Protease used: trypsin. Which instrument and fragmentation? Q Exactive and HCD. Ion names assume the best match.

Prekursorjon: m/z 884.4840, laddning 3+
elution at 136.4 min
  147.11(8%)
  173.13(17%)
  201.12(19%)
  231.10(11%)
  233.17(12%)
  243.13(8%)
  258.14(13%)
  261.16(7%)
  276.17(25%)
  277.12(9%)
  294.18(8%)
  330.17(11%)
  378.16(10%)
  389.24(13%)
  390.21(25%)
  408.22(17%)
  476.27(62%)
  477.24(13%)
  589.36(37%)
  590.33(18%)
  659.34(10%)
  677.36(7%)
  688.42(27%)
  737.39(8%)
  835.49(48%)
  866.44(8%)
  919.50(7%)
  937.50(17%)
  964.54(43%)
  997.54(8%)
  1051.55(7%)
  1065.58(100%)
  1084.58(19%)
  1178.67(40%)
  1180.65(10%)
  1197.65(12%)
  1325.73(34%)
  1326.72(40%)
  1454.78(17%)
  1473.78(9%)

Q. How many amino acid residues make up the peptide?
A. It contains 23 residues.

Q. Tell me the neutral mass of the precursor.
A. The expression (m/z − 1.00728) × 3 evaluates to 2650.430 Da.

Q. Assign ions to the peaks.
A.
- y1, 147.11
- y3, 389.24
- y4, 476.27
- y5, 589.36
- y6, 688.42
- y7, 835.49
- y8, 964.54
- y9, 1065.58
- y10, 1178.67
- y11, 1325.73
- y12, 1454.78
- b2, 276.17
- b3, 390.21
- b9, 997.54
- b10, 1084.58
- b11, 1197.65
- b12, 1326.72
- b13, 1473.78
- b13++, 737.39
- y2-H2O, 258.14
- y16-NH3++, 919.50
- b11-H2O++, 590.33
- int(SL-CO), 173.13
- int(SL), 201.12
- int(TE), 231.10
- int(FL-CO), 233.17
- int(LE), 243.13
- int(FL), 261.16
- int(EF), 277.12
- int(PPV), 294.18
- int(SLE), 330.17
- int(TEF), 378.16
- int(NPPV), 408.22

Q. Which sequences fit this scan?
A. FKNPPVNSLSLEFLTEFVISLEK
Conf.: 99%